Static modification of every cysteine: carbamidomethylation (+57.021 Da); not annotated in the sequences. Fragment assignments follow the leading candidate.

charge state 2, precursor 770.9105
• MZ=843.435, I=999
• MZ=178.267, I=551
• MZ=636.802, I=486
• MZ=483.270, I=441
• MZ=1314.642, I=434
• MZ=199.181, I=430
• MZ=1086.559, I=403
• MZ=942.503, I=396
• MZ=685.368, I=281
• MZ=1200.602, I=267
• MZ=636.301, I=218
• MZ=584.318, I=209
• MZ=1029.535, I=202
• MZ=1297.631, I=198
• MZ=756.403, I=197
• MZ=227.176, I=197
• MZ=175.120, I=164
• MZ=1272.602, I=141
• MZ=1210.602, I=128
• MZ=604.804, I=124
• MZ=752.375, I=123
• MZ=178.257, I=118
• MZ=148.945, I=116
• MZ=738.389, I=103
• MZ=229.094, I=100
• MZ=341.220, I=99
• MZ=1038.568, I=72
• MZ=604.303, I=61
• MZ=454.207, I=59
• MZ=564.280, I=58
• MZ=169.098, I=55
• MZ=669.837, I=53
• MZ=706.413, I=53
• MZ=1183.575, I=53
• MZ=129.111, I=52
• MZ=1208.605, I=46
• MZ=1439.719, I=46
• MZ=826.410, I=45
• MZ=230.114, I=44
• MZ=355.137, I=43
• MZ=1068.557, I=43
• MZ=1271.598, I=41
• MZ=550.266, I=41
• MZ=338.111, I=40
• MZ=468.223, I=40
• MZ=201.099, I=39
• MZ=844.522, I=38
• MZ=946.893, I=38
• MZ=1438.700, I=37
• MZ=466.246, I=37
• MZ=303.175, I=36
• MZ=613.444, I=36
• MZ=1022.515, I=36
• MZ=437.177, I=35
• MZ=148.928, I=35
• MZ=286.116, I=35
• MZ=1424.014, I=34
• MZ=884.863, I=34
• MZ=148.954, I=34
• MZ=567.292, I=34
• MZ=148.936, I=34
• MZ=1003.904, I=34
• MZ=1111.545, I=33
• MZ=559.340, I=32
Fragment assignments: 230.114 y2 +PN, 483.270 y4 +PR, 584.318 y5 +T, 685.368 y6 +T, 756.403 y7 +A, 843.435 y8 +S, 942.503 y9 +V, 1029.535 y10 +S, 1086.559 y11 +G, 1200.602 y12 +N, 1314.642 y13 +N, 227.176 b2 +II, 341.220 b3 +N, 466.246 y4-NH3, 567.292 y5-NH3, 738.389 y7-H2O, 826.410 y8-NH3, 1068.557 y11-H2O, 1183.575 y12-NH3, 199.181 a2, 201.099 internal NN-CO, 229.094 internal NN, 286.116 internal NNG
Suggested sequence: IINNGSVSATTPRPN
Conf.: high
Other contenders: none in contention
PTMs: none; Formula: C64H109N21O23; Theoretical neutral mass: 1539.8005 Da; Precursor error: +3.8 ppm; Matched intensity: 58%; Bonds covered: 11 of 14; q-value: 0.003; From protein: Probable oxidoreductase protein (RHE_PF00089, Q2JZK4); Protein positions: 144-158; Observed mass: 1539.806 Da; Specificity: one end was not made by the enzyme; Order not shown by the fragments: P12-R13, P14-N15

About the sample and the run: Taxonomy: Rhizobium etli CFN 42. Sample details: strain: CFN42; material: bacteroids from root nodules; setting: symbiosis with Phaseolus vulgaris; time: 18 days post-inoculation. Proteolysis: trypsin. Instrument: LTQ (fragmentation by HCD).